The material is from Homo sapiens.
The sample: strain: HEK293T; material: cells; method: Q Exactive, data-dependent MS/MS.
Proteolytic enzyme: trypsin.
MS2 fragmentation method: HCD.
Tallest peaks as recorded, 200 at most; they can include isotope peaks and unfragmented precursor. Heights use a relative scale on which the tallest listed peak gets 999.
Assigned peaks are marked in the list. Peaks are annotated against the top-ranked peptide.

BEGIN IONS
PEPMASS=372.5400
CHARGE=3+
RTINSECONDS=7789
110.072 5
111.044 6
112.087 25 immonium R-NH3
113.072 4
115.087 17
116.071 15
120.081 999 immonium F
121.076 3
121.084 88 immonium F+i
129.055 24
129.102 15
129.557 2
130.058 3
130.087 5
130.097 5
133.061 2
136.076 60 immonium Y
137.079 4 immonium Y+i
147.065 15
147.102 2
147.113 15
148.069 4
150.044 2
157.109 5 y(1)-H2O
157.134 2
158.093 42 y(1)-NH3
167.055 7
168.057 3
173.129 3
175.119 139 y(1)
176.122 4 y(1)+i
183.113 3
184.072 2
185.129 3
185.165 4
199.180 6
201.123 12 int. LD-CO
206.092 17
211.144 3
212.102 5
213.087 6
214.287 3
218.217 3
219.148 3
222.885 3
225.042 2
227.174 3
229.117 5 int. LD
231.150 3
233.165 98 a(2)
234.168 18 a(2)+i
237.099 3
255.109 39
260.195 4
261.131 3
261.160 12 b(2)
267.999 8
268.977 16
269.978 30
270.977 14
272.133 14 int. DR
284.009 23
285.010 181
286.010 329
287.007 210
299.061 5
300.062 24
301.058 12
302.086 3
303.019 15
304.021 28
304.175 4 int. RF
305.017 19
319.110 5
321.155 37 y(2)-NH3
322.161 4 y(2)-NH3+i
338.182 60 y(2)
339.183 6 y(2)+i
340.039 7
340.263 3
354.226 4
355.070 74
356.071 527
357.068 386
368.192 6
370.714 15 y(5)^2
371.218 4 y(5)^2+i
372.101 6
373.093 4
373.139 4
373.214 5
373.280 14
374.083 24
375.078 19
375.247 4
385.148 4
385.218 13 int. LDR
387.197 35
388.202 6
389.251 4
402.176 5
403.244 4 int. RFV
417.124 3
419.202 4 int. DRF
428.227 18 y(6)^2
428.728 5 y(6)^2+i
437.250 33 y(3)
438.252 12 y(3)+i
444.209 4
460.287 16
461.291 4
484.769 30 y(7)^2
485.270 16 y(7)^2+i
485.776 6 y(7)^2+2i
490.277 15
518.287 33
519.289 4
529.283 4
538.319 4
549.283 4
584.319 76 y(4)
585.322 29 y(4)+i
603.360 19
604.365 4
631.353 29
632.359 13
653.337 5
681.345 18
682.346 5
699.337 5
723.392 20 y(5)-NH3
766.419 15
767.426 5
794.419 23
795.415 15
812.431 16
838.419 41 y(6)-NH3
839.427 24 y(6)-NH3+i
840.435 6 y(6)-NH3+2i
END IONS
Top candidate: FLDRFVYR, probability 99%
Mods: none
Elemental formula: C54H78N14O12
Share of listed intensity explained: 43%
From protein: CCAAT/enhancer-binding protein zeta (CEBPZ, Q03701)
Location: 755-762
Protein's organism: Homo sapiens
Order not fixed by the main ion series: none